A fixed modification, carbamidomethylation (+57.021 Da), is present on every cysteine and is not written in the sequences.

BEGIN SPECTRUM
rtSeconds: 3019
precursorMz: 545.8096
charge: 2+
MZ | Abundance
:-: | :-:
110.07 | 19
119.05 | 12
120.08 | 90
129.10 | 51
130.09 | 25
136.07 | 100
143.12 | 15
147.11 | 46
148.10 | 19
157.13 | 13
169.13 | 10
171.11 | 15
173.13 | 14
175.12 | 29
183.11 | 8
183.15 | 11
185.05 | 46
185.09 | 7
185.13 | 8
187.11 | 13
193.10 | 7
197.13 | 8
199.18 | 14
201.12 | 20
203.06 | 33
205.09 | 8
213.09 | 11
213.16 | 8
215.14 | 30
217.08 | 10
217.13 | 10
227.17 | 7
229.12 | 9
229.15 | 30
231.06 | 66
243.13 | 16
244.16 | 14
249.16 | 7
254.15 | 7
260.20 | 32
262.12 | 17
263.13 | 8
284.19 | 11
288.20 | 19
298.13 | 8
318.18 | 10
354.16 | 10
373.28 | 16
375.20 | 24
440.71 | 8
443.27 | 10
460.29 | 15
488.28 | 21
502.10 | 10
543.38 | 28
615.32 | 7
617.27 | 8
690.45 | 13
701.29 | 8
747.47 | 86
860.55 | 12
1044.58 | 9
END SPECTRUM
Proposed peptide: DDLGFGLLLK [0.99]
Elemental formula: C51H83N11O15; Error: -2.2 ppm; Cleavages seen: 7 of 9
Peak labels: y1 147.11; y2 260.20; y3 373.28; y5 543.38; y6 690.45; y7 747.47; y8 860.55; b2 231.06; y1-H2O 129.10; y1-NH3 130.09; a2 203.06; internal GFG 262.12; internal GLL 284.19; internal LGF 318.18; internal LGFG 375.20; immonium F 120.08

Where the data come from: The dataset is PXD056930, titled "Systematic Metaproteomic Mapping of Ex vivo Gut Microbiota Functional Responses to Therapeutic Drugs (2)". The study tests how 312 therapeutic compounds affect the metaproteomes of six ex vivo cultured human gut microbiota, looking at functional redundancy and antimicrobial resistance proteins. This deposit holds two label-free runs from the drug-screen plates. Conditions of this sample: organism: human gut metagenome; material: feces (ex vivo cultured gut microbiota). Enzyme: trypsin. Setup: Orbitrap Exploris 480, HCD.